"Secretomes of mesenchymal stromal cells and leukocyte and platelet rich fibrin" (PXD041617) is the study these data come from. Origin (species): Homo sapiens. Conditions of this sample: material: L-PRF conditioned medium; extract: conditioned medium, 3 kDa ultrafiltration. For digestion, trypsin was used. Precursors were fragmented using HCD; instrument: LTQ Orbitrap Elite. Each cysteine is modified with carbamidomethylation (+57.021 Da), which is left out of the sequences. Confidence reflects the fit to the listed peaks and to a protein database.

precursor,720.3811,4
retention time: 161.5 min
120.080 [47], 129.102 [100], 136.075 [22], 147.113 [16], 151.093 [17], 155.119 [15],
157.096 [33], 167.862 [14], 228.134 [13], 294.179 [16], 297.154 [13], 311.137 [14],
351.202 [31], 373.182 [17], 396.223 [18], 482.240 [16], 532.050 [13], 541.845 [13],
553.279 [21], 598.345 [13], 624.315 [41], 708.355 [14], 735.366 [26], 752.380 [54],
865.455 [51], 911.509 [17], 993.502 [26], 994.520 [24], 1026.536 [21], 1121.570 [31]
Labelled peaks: [(129.102, "a2+"), (752.380, "y7+"), (865.455, "y8+"), (120.080, "imm(F)"), (624.315, "y6+"), (157.096, "b2+"), (351.202, "y3+"), (1121.570, "y10+"), (993.502, "y9+"), (553.279, "y5+"), (396.223, "b5-H2O+"), (294.179, "y2+"), (482.240, "y4+"), (147.113, "y1+"), (297.154, "b4-H2O+"), (598.345, "b7+"), (228.134, "b3+")]
Candidate sequences:
* GVASVLAMLQLTTGGETQQQIQAAMGFK (prob. 90%)
Intensity explained: 71% | Bond coverage: 13 of 27 | Protein: Plasminogen activator inhibitor 1 (SERPINE1, P05121) | Residues: 61-88 | Protein's organism: Homo sapiens | Peptide ends: one end was not made by the enzyme | Order not shown by the fragments: G1-V2, S4-A7, M8-Q18